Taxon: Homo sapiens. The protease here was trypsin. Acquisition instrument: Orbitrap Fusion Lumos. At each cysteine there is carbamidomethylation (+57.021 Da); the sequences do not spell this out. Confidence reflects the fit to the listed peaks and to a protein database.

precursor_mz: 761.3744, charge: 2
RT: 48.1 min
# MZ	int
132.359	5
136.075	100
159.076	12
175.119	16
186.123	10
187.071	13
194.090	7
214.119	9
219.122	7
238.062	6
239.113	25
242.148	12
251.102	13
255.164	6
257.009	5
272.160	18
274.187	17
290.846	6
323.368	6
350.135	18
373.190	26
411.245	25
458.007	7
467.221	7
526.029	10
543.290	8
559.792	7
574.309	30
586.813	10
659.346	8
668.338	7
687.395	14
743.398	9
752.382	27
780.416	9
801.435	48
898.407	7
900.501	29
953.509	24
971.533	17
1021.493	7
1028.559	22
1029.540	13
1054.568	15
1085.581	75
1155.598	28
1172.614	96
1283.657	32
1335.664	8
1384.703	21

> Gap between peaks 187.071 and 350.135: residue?
A difference of 163.064 is observed; it matches tyrosine (Y), residue mass 163.063.

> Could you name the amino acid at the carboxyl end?
Arginine, i.e. R.

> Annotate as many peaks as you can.
175.12 y1 +R, 274.19 y2 +V, 411.25 y3 +H, 574.31 y4 +Y, 687.40 y5 +L, 801.44 y6 +N, 900.50 y7 +V, 971.53 y8 +A, 1028.56 y9 +G, 1085.58 y10 +G, 543.29 y10(2+), 1172.61 y11 +S, 586.81 y11(2+), 1335.66 y12 +Y, 668.34 y12(2+), 187.07 b2 +DA, 350.14 b3 +Y, 1155.60 y11-NH3, 659.35 y12-H2O(2+), 159.08 a2, 186.12 int. VN-CO, 214.12 int. VN, 251.10 int. YS, 136.08 imm. Y

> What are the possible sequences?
{"DAYSGGAVNLYHVR": 0.99}

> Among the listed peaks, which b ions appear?
b2 and b3.

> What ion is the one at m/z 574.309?
What appears at m/z 574.309 is y4, namely the last 4 residues (YHVR), charge 1+.

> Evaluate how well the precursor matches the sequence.
Error -1.9 ppm vs. calculated m/z 761.3759.